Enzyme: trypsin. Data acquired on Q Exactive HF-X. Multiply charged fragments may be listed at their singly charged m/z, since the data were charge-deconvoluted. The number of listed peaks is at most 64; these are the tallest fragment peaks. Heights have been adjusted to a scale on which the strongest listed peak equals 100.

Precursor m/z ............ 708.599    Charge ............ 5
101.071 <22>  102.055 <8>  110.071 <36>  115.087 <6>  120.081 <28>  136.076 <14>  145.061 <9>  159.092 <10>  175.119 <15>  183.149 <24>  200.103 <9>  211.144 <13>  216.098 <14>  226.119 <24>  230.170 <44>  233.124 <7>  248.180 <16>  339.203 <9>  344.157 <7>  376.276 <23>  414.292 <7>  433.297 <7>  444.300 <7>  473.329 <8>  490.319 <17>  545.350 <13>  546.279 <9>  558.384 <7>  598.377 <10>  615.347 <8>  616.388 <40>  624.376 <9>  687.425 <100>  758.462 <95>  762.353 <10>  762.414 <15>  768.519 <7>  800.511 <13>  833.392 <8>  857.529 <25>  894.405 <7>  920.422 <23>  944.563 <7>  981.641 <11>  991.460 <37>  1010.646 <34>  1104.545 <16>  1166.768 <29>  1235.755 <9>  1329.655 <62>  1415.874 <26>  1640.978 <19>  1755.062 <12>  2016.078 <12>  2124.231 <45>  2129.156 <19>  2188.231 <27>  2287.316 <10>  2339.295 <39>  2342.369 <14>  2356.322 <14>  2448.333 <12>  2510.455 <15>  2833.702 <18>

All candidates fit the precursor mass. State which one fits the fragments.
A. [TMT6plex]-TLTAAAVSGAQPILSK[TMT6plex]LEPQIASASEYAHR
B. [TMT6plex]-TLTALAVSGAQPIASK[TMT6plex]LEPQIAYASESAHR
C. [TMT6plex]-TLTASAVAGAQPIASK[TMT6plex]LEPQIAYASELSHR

Best fit: A
Matched b and y ion counts: 18 for A, 10 for B and 7 for C.

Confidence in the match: 0.99
Ions assigned: 175.119 (y1) | 546.279 (y4) | 762.353 (y6) | 833.392 (y7) | 920.422 (y8) | 991.460 (y9) | 1104.545 (y10) | 1329.655 (y12) | 2016.078 (y16) | 2129.156 (y17) | 2339.295 (y19) | 444.300 (b2) | 545.350 (b3) | 616.388 (b4) | 687.425 (b5) | 758.462 (b6) | 857.529 (b7) | 944.563 (b8) | 598.377 (b4-H2O) | 145.061 (SG internal) | 183.149 (PI-CO internal) | 200.103 (AQ internal) | 211.144 (PI internal) | 216.098 (SGA internal) | 226.119 (QP internal) | 339.203 (QPI internal) | 344.157 (SGAQ internal) | 558.384 (LSK[TMT6plex] internal) | 768.519 (PILSK[TMT6plex] internal) | 101.071 (imm. Q) | 102.055 (imm. E) | 110.071 (imm. H) | 136.076 (imm. Y) | 230.170 (intact tag)